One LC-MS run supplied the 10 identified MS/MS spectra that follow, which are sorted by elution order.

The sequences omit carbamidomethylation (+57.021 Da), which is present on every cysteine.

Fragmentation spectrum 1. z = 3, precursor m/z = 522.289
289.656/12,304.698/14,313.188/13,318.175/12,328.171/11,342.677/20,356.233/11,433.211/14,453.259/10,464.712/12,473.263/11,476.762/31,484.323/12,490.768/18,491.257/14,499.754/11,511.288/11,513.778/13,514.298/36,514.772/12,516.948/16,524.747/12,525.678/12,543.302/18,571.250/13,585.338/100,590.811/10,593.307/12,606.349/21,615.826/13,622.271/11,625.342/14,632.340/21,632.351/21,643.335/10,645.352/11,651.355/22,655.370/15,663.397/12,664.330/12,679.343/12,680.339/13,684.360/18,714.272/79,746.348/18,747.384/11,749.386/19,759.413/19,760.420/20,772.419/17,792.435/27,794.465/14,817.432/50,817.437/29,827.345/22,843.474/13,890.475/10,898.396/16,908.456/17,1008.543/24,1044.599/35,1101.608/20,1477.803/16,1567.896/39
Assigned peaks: {"y3+": 318.175, "y5+": 514.298, "y6+": 585.338, "y9+": 908.456, "y12++": 632.340, "y14+": 1477.803, "b7+": 772.419, "b9++": 490.768, "b12-NH3++": 615.826}
Interpretation: STINKIDAHAPVNGK, 99%

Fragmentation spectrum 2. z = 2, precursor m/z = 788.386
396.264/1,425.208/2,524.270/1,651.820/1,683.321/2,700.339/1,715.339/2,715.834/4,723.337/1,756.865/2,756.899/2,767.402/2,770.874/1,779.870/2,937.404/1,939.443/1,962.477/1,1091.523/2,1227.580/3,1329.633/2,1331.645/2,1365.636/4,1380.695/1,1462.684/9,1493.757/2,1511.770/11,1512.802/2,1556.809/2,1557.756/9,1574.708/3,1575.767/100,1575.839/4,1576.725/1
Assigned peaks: {"y3+": 425.208, "y4+": 524.270, "y7+": 937.404, "y11+": 1365.636, "y11++": 683.321, "y12+": 1462.684, "b4+": 396.264, "b12++": 715.339, "y12-NH3++": 723.337, "parent-NH3++": 779.870, "parent+": 1575.767}
Interpretation: LPGKGWEHM[Oxidation]VYDK, 90%

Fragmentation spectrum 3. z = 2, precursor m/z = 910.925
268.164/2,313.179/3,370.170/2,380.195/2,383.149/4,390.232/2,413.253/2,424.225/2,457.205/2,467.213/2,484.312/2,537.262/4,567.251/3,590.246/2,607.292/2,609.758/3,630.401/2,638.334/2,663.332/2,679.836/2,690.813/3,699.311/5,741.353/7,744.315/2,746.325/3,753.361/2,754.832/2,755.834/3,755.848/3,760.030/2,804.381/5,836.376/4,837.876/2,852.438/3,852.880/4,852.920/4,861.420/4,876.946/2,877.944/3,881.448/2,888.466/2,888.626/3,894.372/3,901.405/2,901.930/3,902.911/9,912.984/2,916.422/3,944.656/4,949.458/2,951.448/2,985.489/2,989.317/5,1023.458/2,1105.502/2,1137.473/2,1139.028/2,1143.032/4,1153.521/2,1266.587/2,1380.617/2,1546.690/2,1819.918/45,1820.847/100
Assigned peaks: {"y5+": 699.311, "y6+": 836.376, "y7+": 949.458, "y11+": 1380.617, "y11++": 690.813, "y12++": 754.832, "y13++": 804.381, "b7+": 741.353, "b9+": 985.489, "b13+": 1546.690, "b14++": 837.876, "y12-NH3++": 746.325, "y14-NH3++": 852.880, "b4-NH3+": 424.225, "b10-NH3+": 1105.502, "parent-H2O++": 901.930, "parent+": 1820.847}
Interpretation: VNVQDNAMLHCTYQK, 99%

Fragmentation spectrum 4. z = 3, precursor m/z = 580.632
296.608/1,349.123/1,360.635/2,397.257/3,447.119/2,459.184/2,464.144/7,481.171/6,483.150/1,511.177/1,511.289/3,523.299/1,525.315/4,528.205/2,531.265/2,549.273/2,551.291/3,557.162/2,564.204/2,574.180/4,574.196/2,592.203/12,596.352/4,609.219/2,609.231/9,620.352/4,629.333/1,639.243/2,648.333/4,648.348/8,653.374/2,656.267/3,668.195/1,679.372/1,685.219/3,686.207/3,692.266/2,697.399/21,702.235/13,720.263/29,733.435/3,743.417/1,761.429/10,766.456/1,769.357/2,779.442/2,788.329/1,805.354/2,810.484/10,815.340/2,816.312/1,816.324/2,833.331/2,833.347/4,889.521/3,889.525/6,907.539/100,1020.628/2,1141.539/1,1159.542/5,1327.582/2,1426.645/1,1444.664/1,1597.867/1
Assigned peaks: {"y3+": 397.257, "y4+": 525.315, "y5+": 596.352, "y6+": 697.399, "y7+": 810.484, "y8+": 907.539, "y9+": 1020.628, "b4+": 464.144, "b5+": 592.203, "b6+": 720.263, "b7+": 833.347, "y8-H2O+": 889.525, "b4-NH3+": 447.119, "b5-CH4SO+": 528.205, "b5-H2O+": 574.196, "b6-CH4SO+": 656.267, "b7-H2O+": 815.340, "b7-NH3+": 816.324, "a6+": 692.266, "a7+": 805.354, "int. SDQQ": 459.184, "int. PLTAQ": 511.289, "int. PLTAQH": 648.348}
Interpretation: M[Oxidation]NSDQQIPLTAQHLK, 99%

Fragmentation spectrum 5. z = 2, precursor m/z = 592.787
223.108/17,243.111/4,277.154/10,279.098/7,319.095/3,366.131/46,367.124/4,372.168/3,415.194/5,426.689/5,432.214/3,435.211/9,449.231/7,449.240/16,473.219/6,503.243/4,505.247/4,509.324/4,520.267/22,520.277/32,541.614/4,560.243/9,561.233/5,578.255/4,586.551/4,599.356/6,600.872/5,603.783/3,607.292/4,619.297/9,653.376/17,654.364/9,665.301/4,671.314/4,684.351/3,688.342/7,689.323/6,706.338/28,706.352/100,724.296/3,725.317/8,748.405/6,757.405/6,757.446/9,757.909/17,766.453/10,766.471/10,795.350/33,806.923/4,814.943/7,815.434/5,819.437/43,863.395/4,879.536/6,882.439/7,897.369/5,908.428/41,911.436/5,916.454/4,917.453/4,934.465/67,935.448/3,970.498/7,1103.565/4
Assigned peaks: {"y5+": 724.296, "y6+": 795.350, "y7+": 908.428, "b2+": 277.154}
Interpretation: IYLAYCPER, 85%

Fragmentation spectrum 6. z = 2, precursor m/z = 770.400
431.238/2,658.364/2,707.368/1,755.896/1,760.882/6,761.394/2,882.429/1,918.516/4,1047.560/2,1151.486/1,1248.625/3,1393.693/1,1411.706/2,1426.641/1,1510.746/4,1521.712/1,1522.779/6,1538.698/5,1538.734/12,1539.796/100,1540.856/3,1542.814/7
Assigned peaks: {"y5+": 431.238, "y7+": 658.364, "y9+": 918.516, "y10+": 1047.560, "y12+": 1248.625, "y13+": 1411.706, "b7+": 882.429, "y13-H2O+": 1393.693, "parent-H2O++": 761.394, "parent+": 1539.796}
Interpretation: KYSNEFLNIGAGAR, 90%

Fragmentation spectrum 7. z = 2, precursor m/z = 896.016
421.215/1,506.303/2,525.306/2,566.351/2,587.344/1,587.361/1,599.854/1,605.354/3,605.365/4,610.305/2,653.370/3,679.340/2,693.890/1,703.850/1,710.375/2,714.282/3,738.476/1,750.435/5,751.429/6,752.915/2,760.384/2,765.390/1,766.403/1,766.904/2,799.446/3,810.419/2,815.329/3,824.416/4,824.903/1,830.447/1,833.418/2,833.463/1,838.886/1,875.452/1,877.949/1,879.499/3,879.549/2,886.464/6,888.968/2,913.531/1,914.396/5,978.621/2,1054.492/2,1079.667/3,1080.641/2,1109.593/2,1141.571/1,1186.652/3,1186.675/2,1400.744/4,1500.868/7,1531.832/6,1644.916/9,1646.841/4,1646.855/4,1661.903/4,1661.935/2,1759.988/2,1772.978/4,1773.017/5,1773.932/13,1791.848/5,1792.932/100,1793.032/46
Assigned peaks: {"y7+": 751.429, "y8+": 879.499, "y11+": 1186.652, "y13++": 693.890, "y14++": 750.435, "b4+": 506.303, "b5+": 605.365, "b7+": 799.446, "b14+": 1531.832, "b14++": 766.403, "b15+": 1644.916, "b5-H2O+": 587.361, "b13-H2O+": 1400.744, "b14++ M+1": 766.904}
Interpretation: KYITVGHLQAGSYLLK, 90%

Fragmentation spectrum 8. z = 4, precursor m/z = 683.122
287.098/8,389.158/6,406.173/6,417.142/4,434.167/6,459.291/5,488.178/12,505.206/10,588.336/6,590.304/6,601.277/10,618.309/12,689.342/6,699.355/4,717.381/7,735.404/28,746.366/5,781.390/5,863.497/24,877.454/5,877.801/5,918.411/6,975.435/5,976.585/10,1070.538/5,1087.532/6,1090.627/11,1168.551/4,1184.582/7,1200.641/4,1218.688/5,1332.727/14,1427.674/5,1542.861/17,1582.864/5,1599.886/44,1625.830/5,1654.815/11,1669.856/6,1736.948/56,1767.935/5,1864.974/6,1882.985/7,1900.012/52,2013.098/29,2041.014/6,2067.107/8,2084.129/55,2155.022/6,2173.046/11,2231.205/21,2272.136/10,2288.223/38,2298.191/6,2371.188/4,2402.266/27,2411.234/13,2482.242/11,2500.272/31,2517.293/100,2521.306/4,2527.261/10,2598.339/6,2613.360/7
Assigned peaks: {"y4+": 459.291, "y5+": 588.336, "y6+": 735.404, "y7+": 863.497, "y8+": 976.585, "y9+": 1090.627, "y10+": 1218.688, "y11+": 1332.727, "y13+": 1542.861, "y14+": 1599.886, "y15+": 1736.948, "y16+": 1900.012, "y17+": 2013.098, "y18+": 2084.129, "y19+": 2231.205, "y20+": 2288.223, "y21+": 2402.266, "y22+": 2517.293, "y14-NH3+": 1582.864, "y16-NH3+": 1882.985, "y18-NH3+": 2067.107, "y22-NH3+": 2500.272, "y23-NH3+": 2613.360, "b21-NH3++": 1184.582, "int. DNG": 287.098, "int. DNGF": 434.167}
Interpretation: VIDNGFAIYHGPINQNLKFENVVK, 99%

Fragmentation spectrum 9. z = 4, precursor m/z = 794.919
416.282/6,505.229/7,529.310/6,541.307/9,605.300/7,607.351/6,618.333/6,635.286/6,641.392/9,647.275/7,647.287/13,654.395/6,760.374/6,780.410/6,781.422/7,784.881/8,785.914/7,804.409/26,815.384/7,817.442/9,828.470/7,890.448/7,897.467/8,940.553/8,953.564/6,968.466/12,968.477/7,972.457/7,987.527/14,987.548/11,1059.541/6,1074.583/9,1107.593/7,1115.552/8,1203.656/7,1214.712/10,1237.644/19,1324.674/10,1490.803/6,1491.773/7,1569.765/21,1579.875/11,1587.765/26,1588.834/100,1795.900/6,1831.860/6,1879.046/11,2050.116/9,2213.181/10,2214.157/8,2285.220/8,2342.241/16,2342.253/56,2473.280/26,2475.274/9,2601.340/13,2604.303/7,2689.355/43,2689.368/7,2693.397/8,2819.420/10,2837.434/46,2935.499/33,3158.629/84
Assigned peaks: {"y4+": 416.282, "y11+": 1214.712, "y17+": 1879.046, "y20+": 2214.157, "y20++": 1107.593, "y21+": 2285.220, "y22+": 2342.241, "y22+++": 781.422, "y23+": 2473.280, "y25+": 2689.355, "y27+": 2935.499, "y26-NH3+": 2819.420, "b17-H2O+": 1831.860}
Interpretation: QLVFSEMGAYATHNVSNIKLENNSIIVGK, 90%

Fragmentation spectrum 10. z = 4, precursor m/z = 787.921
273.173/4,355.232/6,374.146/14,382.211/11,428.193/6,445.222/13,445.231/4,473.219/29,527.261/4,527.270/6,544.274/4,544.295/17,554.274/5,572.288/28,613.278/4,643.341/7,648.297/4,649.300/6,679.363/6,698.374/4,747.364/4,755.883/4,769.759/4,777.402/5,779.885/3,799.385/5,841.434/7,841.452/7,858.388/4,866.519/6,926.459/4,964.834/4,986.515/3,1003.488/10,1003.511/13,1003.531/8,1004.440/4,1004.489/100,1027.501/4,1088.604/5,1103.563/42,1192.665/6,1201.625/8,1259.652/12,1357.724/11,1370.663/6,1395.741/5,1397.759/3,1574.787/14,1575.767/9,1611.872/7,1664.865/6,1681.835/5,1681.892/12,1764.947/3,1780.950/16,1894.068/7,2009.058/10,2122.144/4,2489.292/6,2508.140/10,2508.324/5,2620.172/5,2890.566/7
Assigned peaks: {"y8+": 866.519, "y13+": 1395.741, "y13++": 698.374, "y16+": 1681.892, "y16++": 841.452, "y17+": 1780.950, "y18+": 1894.068, "y19+": 2009.058, "y20+": 2122.144, "b7+": 643.341, "b10+": 926.459, "b11+": 1027.501, "y11-NH3+": 1192.665, "y16-NH3+": 1664.865, "y24-NH3+": 2489.292}
Interpretation: VGINTSAPDATLDIVANTADNTKPDGLLVPR, 90%

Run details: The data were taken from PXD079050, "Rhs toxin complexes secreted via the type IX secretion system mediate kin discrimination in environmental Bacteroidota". The sample is from Chryseobacterium nematophagum. Experimental condition: material: culture supernatant (secreted proteins); genotype: wild type; time: overnight culture; extract: TCA precipitation. Protease for the digest: trypsin. Which instrument? timsTOF HT.